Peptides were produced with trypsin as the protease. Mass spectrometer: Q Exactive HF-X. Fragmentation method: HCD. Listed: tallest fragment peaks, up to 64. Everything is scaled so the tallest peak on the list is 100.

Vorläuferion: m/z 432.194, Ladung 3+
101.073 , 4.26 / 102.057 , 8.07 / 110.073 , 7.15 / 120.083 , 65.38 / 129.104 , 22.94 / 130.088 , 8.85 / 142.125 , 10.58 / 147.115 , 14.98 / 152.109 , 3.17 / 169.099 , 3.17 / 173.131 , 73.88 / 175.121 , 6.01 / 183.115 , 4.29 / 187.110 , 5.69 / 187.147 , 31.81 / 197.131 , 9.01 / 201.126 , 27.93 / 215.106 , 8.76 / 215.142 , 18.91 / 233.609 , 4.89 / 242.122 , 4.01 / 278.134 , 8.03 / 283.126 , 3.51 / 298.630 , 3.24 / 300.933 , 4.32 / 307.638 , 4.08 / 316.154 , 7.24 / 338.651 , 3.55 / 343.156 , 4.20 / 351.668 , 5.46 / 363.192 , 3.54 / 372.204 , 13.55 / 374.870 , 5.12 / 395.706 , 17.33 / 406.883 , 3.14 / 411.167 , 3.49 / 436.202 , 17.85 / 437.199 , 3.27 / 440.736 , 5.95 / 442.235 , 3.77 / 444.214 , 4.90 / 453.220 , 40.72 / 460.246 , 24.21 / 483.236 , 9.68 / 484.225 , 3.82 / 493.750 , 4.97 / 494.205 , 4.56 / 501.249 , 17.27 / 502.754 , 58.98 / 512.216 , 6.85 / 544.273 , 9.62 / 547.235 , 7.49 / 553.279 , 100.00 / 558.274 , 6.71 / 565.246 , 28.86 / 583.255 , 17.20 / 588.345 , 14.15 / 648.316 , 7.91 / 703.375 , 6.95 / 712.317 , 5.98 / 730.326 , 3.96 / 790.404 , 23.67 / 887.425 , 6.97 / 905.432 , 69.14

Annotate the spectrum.
102.057 E immonium, 110.073 H immonium, 120.083 F immonium, 175.121 y1, 283.126 y4(2+), 372.204 y3-CH4SO, 411.167 b4, 436.202 y3, 494.205 b5-H2O, 501.249 y4-CH4SO, 512.216 b5, 547.235 y4-H2O, 565.246 y4, 583.255 b6, 648.316 y5-CH4SO, 712.317 y5, 730.326 b7

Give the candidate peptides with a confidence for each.
GSHETAFENM(+15.99)R
Match confidence: very high
Could also be: -